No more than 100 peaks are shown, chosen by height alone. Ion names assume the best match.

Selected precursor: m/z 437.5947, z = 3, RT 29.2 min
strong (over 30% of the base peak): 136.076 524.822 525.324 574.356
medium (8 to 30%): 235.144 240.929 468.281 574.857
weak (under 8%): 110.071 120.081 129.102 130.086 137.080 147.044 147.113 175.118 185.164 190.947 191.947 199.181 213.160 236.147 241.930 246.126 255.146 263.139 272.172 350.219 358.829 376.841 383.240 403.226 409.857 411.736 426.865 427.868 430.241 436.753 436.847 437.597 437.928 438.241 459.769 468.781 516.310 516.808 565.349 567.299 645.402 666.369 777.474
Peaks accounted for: 175.118 is y1 +R, 272.172 is y2 +P, 430.241 is y4 +SA, 567.299 is y5 +H, 666.369 is y6 +V, 411.736 is y7++ +R, 468.281 is y8++ +I, 524.822 is y9++ +L, 350.219 is y9+++, 574.356 is y10++ +V, 383.240 is y10+++, 263.139 is b2 +YV, 645.402 is b5 +LIR, 255.146 is y2-NH3, 403.226 is y7-NH3++, 459.769 is y8-NH3++, 516.310 is y9-NH3++, 565.349 is y10-H2O++, 235.144 is a2, 437.597 is precursor+++, 185.164 is int. VL-CO, 213.160 is int. VL, 110.071 is H immonium, 136.076 is Y immonium, 137.080 is Y immonium iso1, 236.147 is a2 iso1, 437.928 is precursor+++ iso1, 468.781 is y8++ iso1, 516.808 is y9-NH3++ iso1, 525.324 is y9++ iso1, 574.857 is y10++ iso1
Sequences that fit:
* YVLIRVHSAPR - high, 99%
Modifications: none
Molecular formula: C60H99N19O14
Mass error: +0.3 ppm
Backbone bonds with an ion: 9 of 10
Protein's organism: Homo sapiens
Measured neutral mass: 1309.762 Da
Residues the ladder does not order: S8-A9

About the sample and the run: This one is from Homo sapiens. The protease used was trypsin. Precursor fragmentation: HCD.